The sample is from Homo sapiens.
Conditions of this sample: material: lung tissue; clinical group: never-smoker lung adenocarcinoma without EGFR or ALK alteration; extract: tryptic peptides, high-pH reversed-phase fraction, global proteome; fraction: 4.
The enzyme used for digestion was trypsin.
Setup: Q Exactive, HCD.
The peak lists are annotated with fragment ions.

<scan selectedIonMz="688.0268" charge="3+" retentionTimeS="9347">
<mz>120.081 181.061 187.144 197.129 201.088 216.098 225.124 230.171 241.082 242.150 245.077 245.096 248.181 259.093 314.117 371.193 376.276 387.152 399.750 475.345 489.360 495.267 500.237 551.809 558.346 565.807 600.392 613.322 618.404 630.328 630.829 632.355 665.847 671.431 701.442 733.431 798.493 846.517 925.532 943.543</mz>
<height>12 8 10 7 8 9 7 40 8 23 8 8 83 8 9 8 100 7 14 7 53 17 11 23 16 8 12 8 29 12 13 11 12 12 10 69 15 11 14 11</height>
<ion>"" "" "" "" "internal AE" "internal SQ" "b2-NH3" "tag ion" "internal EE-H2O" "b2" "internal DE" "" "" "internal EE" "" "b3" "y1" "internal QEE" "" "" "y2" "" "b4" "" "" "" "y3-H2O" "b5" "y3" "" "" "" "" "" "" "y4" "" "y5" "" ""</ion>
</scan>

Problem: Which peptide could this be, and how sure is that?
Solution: LQEELSQAESTIDELK(+229.16)
ID confidence: very strong
Not ruled out: none in contention

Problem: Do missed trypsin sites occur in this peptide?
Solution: Count: 0.